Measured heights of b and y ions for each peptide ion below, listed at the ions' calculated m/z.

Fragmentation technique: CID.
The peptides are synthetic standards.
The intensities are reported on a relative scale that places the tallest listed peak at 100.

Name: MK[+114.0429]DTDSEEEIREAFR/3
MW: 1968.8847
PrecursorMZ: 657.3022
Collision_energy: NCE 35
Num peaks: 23
339.688 1 y(5)^2
374.186 10 b(2)
393.224 3 y(3)
396.230 10 y(6)^2
396.663 4 b(6)^2
460.751 6 y(7)^2
489.213 6 b(3)
522.267 2 y(4)
525.272 12 y(8)^2
590.260 6 b(4)
633.310 33 y(10)^2
646.769 2 b(10)^2
690.823 11 y(11)^2
705.287 4 b(5)
741.347 40 y(12)^2
789.341 1 b(12)^2
791.452 2 y(6)
798.860 100 y(13)^2
824.860 1 b(13)^2
898.394 3 b(14)^2
920.495 19 y(7)
921.362 4 b(7)
1050.404 1 b(8)

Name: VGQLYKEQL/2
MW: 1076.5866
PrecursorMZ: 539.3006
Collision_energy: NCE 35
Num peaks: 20
260.160 7 y(2)
285.156 32 b(3)
340.684 2 y(5)^2
345.203 2 b(6)^2
389.203 5 y(3)
397.226 2 y(6)^2
398.240 32 b(4)
409.724 5 b(7)^2
461.256 28 y(7)^2
473.753 100 b(8)^2
489.766 13 y(8)^2
517.298 46 y(4)
561.303 27 b(5)
680.361 75 y(5)
689.398 9 b(6)
793.445 43 y(6)
818.441 22 b(7)
921.504 3 y(7)
946.499 22 b(8)
978.525 8 y(8)

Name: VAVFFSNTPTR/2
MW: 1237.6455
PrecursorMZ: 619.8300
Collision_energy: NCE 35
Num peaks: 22
270.181 23 b(3)
276.167 2 y(2)
294.659 2 y(5)^2
373.219 51 y(3)
411.709 3 y(7)^2
417.250 21 b(4)
474.267 36 y(4)
485.243 13 y(8)^2
534.777 78 y(9)^2
564.318 36 b(5)
570.296 19 y(10)^2
588.310 32 y(5)
651.350 9 b(6)
675.342 79 y(6)
765.393 14 b(7)
822.410 100 y(7)
866.441 21 b(8)
963.493 2 b(9)
969.479 96 y(8)
1064.541 3 b(10)
1068.547 19 y(9)
1139.584 3 y(10)

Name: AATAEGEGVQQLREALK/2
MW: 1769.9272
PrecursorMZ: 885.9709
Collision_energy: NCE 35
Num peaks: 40
260.197 3 y(2)
315.166 2 b(4)
331.234 7 y(3)
444.209 6 b(5)
460.277 8 y(4)
493.293 1 y(8)^2
501.230 3 b(6)
542.827 3 y(9)^2
571.338 9 y(10)^2
616.378 42 y(5)
630.273 7 b(7)
635.859 4 y(11)^2
656.336 9 b(13)^2
664.370 73 y(12)^2
687.294 6 b(8)
720.857 15 b(14)^2
728.891 12 y(13)^2
729.462 44 y(6)
756.376 15 b(15)^2
764.410 32 y(14)^2
786.363 10 b(9)
812.918 6 b(16)^2
814.934 56 y(15)^2
850.452 9 y(16)^2
857.520 40 y(7)
914.421 4 b(10)
985.579 64 y(8)
1042.480 9 b(11)
1084.647 18 y(9)
1141.669 100 y(10)
1155.564 11 b(12)
1270.711 16 y(11)
1311.665 22 b(13)
1327.733 64 y(12)
1440.708 23 b(14)
1456.775 19 y(13)
1511.745 35 b(15)
1527.812 6 y(14)
1624.829 35 b(16)
1628.860 1 y(15)